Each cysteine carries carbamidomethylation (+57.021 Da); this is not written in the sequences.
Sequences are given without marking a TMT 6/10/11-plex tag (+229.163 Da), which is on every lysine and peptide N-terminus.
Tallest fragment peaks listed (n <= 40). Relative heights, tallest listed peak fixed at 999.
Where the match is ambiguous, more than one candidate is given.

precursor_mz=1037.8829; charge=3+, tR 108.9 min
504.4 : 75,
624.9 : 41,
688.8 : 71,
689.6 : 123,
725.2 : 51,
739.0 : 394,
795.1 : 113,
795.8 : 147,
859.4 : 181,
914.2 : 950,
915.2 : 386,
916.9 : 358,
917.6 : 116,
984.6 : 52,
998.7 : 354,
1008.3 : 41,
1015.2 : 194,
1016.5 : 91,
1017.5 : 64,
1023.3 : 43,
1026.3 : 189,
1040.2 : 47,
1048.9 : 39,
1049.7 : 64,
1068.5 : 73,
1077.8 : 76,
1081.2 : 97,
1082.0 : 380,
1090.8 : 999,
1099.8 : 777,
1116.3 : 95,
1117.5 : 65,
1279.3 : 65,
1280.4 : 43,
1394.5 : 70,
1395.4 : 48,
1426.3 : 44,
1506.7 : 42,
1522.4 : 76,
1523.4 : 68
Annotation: 914.2 (y8), 1099.8 (b17²⁺), 739.0 (b11²⁺), 915.2 (y8 isotope), 916.9 (b14²⁺), 998.7 (b15²⁺), 1015.2 (y9), 859.4 (b13²⁺), 795.8 (b12²⁺), 689.6 (b10²⁺ or y12-NH3²⁺), 1116.3 (y10), 1522.4 (y13), 1394.5 (y12), 1523.4 (y13 isotope), 1279.3 (y11), 1117.5 (y10 isotope), 1395.4 (y12 isotope), 1280.4 (y11 isotope), 1008.3 (b7), 1048.9 (b16²⁺)
Top hit: CIALLHALQQVIQDYTTPPSEELSR
Certainty: 0.90
Monoisotopic mass: 3110.6273 Da; Intensity explained: 62%; Cleavages seen: 8 of 24; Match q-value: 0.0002; Protein match: Translation initiation factor eIF2B subunit delta (Eif2b4, Q61749); Protein's organism: Mus musculus; Residues whose order the peaks leave open: C1-A7, L8-V11, P18-R25

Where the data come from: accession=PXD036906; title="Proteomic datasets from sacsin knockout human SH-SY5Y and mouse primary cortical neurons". Origin (species): Mus musculus. The sample was digested using trypsin. Fragmentation | CID. Fragment masses are of low resolution, good to about 0.5 m/z.